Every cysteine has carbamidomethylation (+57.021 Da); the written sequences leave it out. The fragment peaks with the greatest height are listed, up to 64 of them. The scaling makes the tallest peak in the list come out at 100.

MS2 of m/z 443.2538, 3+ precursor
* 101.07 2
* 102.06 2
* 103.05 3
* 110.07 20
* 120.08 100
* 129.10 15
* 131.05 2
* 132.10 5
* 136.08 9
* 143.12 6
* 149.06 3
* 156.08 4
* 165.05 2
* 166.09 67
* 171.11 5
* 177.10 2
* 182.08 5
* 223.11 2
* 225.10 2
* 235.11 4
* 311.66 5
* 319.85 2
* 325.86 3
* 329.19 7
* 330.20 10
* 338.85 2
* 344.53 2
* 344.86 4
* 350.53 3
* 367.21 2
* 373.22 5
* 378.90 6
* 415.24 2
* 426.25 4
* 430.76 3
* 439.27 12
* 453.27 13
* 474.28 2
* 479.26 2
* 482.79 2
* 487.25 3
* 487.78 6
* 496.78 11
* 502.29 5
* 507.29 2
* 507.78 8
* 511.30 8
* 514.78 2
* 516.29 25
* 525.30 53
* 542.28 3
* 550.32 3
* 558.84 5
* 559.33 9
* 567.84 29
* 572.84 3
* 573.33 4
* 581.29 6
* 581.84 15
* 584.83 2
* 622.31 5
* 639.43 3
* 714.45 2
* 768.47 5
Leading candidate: KRLLQEHSGIF
Confidence: 99%
Theoretical neutral mass: 1326.7408 Da
Matched intensity: 60%
Stretches of unproven order: K1-Q5
Peaks accounted for: 166.09: y(1), 639.43: b(5), 768.47: b(6), 453.27: b(7)++, 496.78: b(8)++, 525.30: b(9)++, 581.84: b(10)++, 487.78: b(8)-H2O++, 516.29: b(9)-H2O++, 572.84: b(10)-H2O++, 573.33: b(10)-NH3++, 143.12: int. GI-CO, 171.11: int. GI, 225.10: int. HS, 101.07: immonium Q, 102.06: immonium E, 110.07: immonium H, 120.08: immonium F

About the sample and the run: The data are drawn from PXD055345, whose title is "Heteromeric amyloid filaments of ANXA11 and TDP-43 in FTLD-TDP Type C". Sample source (organism): Homo sapiens. Experimental condition: material: prefrontal cortex, sarkosyl-insoluble filament extract; clinical group: FTLD-TDP type C; extract: sarkosyl-insoluble, chymotrypsin digest; fraction: 4. The proteins were cleaved with chymotrypsin. Fragmentation: HCD; instrument: Q Exactive Plus.